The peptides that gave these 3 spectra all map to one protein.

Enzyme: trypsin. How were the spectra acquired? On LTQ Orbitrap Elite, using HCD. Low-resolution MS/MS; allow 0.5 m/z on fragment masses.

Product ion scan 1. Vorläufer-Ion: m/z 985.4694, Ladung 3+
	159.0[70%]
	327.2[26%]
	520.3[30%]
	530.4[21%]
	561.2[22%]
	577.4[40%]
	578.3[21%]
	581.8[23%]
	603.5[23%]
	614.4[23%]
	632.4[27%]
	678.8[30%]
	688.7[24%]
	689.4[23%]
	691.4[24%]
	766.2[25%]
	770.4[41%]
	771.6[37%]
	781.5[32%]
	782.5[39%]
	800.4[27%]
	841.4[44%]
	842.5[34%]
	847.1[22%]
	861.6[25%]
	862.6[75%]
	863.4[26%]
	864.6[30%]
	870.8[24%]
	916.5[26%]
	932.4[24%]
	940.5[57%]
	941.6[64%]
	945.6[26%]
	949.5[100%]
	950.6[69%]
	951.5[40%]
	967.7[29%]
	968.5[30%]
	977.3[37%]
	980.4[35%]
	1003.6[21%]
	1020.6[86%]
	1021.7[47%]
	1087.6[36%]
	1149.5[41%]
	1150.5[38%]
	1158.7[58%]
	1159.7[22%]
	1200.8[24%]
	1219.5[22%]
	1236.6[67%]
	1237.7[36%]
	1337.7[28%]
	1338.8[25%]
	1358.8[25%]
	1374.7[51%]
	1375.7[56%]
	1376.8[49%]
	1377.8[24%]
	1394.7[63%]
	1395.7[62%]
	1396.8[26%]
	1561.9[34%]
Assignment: YALEHGVAVFASEWGTSEASGNNGPYLK (prob. 0.99)
Interpreted peaks:
159.0 imm. W
520.3 y4
577.4 y5
614.4 b5
691.4 y6
770.4 b7
800.4 b15-H2O 2+
841.4 b8
862.6 y8
863.4 y8 iso1
932.4 y9-NH3
940.5 b9
949.5 y9
950.6 y9 iso1
1003.6 b19 2+ or y10-NH3
1020.6 y10
1021.7 y10 iso1
1087.6 b10
1149.5 y11
1158.7 b11
1159.7 b11 iso1
1236.6 y12
1237.7 y12 iso1
1337.7 y13
1338.8 y13 iso1
1374.7 b13
1394.7 y14
1395.7 y14 iso1

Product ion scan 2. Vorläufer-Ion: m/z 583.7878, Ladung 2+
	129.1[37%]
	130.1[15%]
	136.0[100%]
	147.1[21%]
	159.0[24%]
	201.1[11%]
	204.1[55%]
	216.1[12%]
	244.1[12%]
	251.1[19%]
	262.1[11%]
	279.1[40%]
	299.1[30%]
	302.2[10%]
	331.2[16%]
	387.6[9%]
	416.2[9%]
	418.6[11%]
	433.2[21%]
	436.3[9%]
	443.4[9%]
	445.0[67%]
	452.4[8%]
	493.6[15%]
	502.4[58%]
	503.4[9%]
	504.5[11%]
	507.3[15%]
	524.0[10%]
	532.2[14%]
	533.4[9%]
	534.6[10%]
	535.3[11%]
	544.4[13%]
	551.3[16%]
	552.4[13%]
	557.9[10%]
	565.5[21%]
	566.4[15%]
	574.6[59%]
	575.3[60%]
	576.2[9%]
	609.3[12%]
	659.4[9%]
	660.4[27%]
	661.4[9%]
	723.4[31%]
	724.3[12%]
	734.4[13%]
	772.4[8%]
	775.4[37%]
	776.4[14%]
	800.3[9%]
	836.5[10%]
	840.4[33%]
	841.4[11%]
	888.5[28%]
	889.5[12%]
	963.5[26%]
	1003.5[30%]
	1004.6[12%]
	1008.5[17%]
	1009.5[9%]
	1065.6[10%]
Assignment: YDLDKVNDGK (prob. 0.99)
Interpreted peaks:
129.1 y1-H2O
147.1 y1
204.1 y2
251.1 a2
279.1 b2
416.2 y4-NH3
433.2 y4
445.0 y8 2+
502.4 y9 2+
507.3 b4
532.2 y5
575.3 p-H2O 2+
660.4 y6
661.4 y6 iso1
734.4 b6
775.4 y7
776.4 y7 iso1
888.5 y8
889.5 y8 iso1
963.5 b8
1003.5 y9
1004.6 y9 iso1

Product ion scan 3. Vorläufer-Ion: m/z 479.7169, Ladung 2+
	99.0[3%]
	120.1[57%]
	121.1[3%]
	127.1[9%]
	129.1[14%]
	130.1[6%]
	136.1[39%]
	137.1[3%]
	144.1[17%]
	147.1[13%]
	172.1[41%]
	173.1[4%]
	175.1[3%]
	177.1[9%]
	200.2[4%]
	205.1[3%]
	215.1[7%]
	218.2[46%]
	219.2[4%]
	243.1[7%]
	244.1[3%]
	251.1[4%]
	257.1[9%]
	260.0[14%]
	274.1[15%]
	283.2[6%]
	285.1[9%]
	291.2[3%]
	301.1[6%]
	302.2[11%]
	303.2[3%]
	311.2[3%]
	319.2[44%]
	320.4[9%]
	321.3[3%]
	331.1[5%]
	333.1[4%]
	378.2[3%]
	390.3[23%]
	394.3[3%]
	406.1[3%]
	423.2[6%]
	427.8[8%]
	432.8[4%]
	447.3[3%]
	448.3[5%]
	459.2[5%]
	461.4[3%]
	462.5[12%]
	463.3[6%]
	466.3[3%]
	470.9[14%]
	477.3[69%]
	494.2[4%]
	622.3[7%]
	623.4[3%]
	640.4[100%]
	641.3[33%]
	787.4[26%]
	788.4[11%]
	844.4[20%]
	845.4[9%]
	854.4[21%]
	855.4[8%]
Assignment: NGFYSGDAK (prob. 0.99)
Interpreted peaks:
120.1 imm. F
129.1 y1-H2O
136.1 imm. Y
144.1 a2
147.1 y1
172.1 b2
200.2 y2-H2O
218.2 y2
291.2 a3
301.1 b3-H2O
302.2 b3-NH3
319.2 b3
333.1 y3
390.3 y4
394.3 y7 2+
459.2 y5-H2O
470.9 p-H2O 2+
477.3 y5
622.3 y6-H2O
640.4 y6
641.3 y6 iso1
787.4 y7
788.4 y7 iso1
844.4 y8
845.4 y8 iso1

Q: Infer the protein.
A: cellulase (Ccel_0428, B8I5Z4, Ruminiclostridium cellulolyticum).

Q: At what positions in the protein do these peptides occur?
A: YALEHGVAVFASEWGTSEASGNNGPYLK (275-302), YDLDKVNDGK (709-718), NGFYSGDAK (896-904).

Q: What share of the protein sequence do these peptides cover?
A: 47 of 930 residues, which is 5%.